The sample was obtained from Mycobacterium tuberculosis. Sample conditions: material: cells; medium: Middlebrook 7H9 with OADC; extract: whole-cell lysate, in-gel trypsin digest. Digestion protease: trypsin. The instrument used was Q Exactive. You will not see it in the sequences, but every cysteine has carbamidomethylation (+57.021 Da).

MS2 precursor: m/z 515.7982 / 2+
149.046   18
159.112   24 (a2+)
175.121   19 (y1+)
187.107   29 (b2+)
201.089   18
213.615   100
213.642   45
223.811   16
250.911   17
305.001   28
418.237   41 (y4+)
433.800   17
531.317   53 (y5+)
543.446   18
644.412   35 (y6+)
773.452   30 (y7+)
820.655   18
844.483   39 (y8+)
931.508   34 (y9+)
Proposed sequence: VSAELITAAR, near certain
PTMs: none
Chemical formula: C44H79N13O15
Monoisotopic mass: 1029.5819 Da
Mass error: -0.0 ppm
Cleavages seen: 7 of 9
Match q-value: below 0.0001
Organism: Mycobacterium tuberculosis
Order not shown by the fragments: T7-A9